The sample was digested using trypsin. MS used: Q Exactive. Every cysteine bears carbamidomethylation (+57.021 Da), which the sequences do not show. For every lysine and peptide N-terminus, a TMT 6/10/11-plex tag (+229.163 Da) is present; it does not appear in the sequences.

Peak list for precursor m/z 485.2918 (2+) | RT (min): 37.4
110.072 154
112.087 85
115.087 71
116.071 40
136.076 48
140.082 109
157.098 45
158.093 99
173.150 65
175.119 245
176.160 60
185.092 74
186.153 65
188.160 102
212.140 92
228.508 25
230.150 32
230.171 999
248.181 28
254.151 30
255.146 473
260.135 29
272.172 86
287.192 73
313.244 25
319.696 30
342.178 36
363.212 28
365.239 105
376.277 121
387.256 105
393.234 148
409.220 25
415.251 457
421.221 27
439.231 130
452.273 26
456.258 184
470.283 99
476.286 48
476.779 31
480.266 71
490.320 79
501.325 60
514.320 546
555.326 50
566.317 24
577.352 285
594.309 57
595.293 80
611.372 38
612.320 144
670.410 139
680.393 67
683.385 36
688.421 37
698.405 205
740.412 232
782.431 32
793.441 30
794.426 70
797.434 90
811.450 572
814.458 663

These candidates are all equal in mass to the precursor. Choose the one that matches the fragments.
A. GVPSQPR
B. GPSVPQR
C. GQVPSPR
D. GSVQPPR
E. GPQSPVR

Option C, GQVPSPR. Matching the b and y ions to the spectrum gives 5 for A, 3 for B, 10 for C, 5 for D and 3 for E.

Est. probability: 90%
Peaks accounted for: 112.087 imm. R-NH3; 158.093 y(1)-NH3; 175.119 y(1); 230.171 cleaved tag; 255.146 y(2)-NH3; 272.172 y(2); 287.192 b(1); 342.178 y(3)-NH3; 387.256 a(2); 415.251 b(2); 439.231 y(4)-NH3; 456.258 y(4); 476.286 precursor-H2O²⁺; 476.779 precursor-NH3²⁺; 514.320 b(3); 555.326 y(5); 611.372 b(4); 670.410 a(5); 680.393 b(5)-H2O; 683.385 y(6); 698.405 b(5)